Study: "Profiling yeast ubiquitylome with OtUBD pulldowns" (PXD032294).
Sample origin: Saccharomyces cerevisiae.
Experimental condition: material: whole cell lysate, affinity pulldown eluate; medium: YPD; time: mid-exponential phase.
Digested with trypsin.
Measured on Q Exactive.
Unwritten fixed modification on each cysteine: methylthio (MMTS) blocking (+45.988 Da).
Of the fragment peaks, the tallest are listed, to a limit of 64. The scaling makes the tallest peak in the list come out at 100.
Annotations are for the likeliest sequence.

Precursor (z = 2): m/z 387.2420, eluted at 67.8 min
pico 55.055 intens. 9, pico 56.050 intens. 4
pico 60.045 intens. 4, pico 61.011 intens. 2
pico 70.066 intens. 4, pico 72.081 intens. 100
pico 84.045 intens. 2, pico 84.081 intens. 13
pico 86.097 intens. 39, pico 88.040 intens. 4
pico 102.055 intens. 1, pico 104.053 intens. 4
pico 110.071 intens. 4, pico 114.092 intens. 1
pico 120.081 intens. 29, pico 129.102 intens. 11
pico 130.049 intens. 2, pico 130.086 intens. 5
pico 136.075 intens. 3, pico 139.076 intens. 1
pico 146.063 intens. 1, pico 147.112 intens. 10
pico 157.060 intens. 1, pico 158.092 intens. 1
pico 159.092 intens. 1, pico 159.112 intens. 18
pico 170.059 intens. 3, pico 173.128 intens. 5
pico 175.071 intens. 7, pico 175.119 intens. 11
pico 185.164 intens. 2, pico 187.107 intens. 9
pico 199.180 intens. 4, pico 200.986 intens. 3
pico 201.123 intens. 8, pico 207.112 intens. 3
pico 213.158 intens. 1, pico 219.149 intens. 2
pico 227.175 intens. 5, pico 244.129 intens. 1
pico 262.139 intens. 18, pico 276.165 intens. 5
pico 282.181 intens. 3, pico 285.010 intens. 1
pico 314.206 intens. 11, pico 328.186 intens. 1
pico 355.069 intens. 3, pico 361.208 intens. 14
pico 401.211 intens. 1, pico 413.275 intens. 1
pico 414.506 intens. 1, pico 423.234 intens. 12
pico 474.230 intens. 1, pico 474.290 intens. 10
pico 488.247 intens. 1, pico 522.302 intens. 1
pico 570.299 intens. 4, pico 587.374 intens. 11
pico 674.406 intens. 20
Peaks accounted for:
147.112: y1 +K
262.139: y2 +D
361.208: y3 +V
474.290: y4 +L
587.374: y5 +L
674.406: y6 +S
187.107: b2 +VS
413.275: b4 +LL
129.102: y1-18
130.086: y1-17
244.129: y2-18
282.181: b3-18
159.112: a2
173.128: internal SL-28
185.164: internal LV-28
199.180: internal LL-28
201.123: internal SL
213.158: internal LV
227.175: internal LL
314.206: internal SLL
328.186: internal LVD
60.045: imm S
72.081: imm V
84.081: imm K-17
86.097: imm L/I
88.040: imm D
Potential peptides:
* VSLLVDK - 0.99
Mods: none | Formula: C35H64N8O11 | Precursor mass error: -0.0 ppm | Share of listed intensity explained: 71% | Backbone bonds with an ion: 6 of 6 | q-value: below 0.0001 | Organism: Saccharomyces cerevisiae | Precursor neutral mass: 772.469 Da | Residues the ladder does not order: none